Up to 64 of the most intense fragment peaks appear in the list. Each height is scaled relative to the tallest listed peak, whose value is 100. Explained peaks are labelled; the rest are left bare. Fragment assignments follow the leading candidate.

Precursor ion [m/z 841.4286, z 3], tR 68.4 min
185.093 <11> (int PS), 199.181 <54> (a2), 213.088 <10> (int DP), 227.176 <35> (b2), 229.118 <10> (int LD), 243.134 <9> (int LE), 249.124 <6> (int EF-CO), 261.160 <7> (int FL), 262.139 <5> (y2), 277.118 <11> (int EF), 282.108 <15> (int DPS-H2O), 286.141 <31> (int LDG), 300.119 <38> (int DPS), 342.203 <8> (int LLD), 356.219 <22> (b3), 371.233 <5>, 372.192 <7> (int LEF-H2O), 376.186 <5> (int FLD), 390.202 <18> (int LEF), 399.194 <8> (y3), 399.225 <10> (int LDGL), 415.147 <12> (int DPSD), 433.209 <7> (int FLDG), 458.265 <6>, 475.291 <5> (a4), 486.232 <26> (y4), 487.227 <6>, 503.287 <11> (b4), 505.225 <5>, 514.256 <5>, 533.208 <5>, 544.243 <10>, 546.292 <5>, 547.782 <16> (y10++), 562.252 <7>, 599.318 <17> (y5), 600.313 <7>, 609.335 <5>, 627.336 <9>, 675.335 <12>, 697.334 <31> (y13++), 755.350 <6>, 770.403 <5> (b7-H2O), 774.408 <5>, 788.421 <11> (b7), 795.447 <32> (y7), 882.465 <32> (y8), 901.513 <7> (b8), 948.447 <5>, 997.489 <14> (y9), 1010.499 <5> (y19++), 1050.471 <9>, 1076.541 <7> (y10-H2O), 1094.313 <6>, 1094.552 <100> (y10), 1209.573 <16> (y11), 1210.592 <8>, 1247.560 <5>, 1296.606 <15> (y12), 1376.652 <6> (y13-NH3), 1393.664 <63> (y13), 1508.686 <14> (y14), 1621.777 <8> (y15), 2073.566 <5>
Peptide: ILEFLDGLLDPSDPDSPVLSHDK - 0.99
PTMs: none | Molecular formula: C113H176N26O39 | Monoisotopic mass: 2521.2588 Da | Precursor mass error: +2.0 ppm | Explained intensity: 85% | Observed mass: 2521.264 Da | Order not fixed by the main ion series: L5-G7, P17-V18, D22-K23

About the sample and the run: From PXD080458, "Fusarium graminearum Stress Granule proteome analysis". Species sampled: Fusarium graminearum. Conditions of this sample: extract: stress granule-enriched fraction. The peptides come from proteins digested with trypsin. For these measurements the instrument was Q Exactive.